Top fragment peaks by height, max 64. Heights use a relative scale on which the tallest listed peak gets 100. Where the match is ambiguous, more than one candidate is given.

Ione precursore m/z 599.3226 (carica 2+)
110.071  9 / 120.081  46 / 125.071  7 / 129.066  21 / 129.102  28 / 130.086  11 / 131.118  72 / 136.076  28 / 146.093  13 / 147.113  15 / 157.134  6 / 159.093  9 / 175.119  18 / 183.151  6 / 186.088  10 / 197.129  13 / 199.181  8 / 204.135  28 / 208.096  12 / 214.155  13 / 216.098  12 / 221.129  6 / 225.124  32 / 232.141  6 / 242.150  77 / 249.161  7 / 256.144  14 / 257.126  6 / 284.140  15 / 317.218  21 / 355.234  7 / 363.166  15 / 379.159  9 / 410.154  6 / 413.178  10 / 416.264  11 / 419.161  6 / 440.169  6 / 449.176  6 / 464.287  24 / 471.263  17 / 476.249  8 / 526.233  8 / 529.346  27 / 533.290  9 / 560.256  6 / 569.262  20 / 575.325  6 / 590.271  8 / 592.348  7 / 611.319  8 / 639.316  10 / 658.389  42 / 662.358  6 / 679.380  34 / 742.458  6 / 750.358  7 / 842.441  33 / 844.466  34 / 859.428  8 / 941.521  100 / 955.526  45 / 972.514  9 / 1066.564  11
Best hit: AGQPWELALGR 99%
Mods: none
Molecular formula: C54H84N16O15
Calculated monoisotopic mass: 1196.6302 Da
Explained intensity: 26%
Backbone bonds with an ion: 8 of 10
Measured neutral mass: 1196.631 Da
Stretches of unproven order: A1-G2, A8-L9
Peak identities:
110.071  9 (?) / 120.081  46 (?) / 125.071  7 (?) / 129.066  21 (b2) / 129.102  28 (?) / 130.086  11 (?) / 131.118  72 (?) / 136.076  28 (?) / 146.093  13 (?) / 147.113  15 (?) / 157.134  6 (?) / 159.093  9 (imm W) / 175.119  18 (y1) / 183.151  6 (?) / 186.088  10 (?) / 197.129  13 (?) / 199.181  8 (?) / 204.135  28 (?) / 208.096  12 (?) / 214.155  13 (?) / 216.098  12 (?) / 221.129  6 (?) / 225.124  32 (?) / 232.141  6 (y2) / 242.150  77 (?) / 249.161  7 (?) / 256.144  14 (?) / 257.126  6 (b3) / 284.140  15 (?) / 317.218  21 (?) / 355.234  7 (?) / 363.166  15 (?) / 379.159  9 (?) / 410.154  6 (?) / 413.178  10 (?) / 416.264  11 (y4) / 419.161  6 (?) / 440.169  6 (?) / 449.176  6 (?) / 464.287  24 (?) / 471.263  17 (y8(2+)) / 476.249  8 (?) / 526.233  8 (?) / 529.346  27 (y5) / 533.290  9 (?) / 560.256  6 (?) / 569.262  20 (?) / 575.325  6 (?) / 590.271  8 (?) / 592.348  7 (?) / 611.319  8 (?) / 639.316  10 (?) / 658.389  42 (y6) / 662.358  6 (?) / 679.380  34 (?) / 742.458  6 (?) / 750.358  7 (?) / 842.441  33 (?) / 844.466  34 (y7) / 859.428  8 (?) / 941.521  100 (y8) / 955.526  45 (?) / 972.514  9 (?) / 1066.564  11 (?)
Probably mixed in: LQLYSQFLGK (2+), giving 147.113 is y1; 204.135 is y2; 242.150 is b2; 317.218 is y3; 355.234 is b3; 464.287 is y4; 592.348 is y5; 679.380 is y6; 842.441 is y7; 955.526 is y8

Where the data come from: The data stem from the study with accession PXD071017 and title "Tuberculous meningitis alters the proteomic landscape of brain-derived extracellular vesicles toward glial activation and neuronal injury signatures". The sample material stems from Oryctolagus cuniculus. The digestion used trypsin. The measurements were made on Orbitrap Exploris 240.